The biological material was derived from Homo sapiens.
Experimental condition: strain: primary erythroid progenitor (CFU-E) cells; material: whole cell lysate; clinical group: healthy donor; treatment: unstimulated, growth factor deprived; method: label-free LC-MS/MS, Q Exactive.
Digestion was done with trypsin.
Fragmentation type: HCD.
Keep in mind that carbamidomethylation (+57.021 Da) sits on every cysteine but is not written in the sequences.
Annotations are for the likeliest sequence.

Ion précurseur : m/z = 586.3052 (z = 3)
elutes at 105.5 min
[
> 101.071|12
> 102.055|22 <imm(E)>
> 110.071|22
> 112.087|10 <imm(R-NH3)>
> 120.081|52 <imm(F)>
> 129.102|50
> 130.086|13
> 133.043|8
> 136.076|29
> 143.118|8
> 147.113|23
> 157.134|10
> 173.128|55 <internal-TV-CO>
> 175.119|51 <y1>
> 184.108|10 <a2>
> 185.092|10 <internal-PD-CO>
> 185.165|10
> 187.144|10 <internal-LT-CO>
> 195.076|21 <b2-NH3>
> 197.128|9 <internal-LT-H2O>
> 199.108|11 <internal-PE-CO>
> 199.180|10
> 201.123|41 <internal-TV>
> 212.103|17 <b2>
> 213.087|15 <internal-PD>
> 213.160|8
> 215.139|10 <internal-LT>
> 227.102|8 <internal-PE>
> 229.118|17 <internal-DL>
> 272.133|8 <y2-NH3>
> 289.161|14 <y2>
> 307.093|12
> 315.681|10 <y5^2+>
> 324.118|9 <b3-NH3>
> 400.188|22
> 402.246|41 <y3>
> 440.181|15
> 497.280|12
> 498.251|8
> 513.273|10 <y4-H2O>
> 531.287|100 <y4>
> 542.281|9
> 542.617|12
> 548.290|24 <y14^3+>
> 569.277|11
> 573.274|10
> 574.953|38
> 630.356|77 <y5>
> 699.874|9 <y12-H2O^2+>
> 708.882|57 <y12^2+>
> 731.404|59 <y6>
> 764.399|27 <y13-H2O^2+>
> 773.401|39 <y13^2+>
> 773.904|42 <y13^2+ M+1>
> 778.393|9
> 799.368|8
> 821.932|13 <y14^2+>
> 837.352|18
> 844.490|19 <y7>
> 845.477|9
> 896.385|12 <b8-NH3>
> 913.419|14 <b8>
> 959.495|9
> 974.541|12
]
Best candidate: NPEGRFPDLTVELNR - high
Monoisotopic mass: 1755.8904 Da; Precursor error: +1.9 ppm; Explained intensity: 70%; Bond coverage: 10 of 14; Measured neutral mass: 1755.894 Da; Order taken from the database: G4-D8